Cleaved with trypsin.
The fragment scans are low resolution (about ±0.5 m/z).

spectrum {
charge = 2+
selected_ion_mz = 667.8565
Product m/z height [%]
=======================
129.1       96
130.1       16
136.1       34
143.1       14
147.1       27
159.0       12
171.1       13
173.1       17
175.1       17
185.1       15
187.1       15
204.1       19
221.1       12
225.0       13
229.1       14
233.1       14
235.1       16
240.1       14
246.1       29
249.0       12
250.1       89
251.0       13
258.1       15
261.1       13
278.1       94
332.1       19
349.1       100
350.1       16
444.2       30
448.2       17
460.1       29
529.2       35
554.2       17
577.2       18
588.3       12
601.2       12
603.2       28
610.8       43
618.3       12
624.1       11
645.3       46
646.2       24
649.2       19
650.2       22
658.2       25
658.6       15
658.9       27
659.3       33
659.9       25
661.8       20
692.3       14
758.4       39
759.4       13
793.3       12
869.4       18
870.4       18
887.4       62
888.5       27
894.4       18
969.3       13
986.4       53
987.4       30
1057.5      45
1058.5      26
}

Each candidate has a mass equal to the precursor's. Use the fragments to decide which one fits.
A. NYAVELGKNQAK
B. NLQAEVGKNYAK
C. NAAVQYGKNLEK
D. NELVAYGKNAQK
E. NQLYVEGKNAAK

Option A.

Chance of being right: 99%
Annotated peaks: 129.1: y1-H2O | 136.1: imm(Y) | 147.1: y1 | 250.1: a2 | 261.1: b2-NH3 | 278.1: b2 | 349.1: b3 | 350.1: b3 13C | 444.2: y8^2 | 448.2: b4 | 460.1: y4 | 529.2: y10^2 | 577.2: b5 | 588.3: y5 | 610.8: y11^2 | 645.3: y6 | 646.2: y6 13C | 659.3: parent-H2O^2 | 758.4: y7 | 759.4: y7 13C | 887.4: y8 | 888.5: y8 13C | 986.4: y9 | 987.4: y9 13C | 1057.5: y10 | 1058.5: y10 13C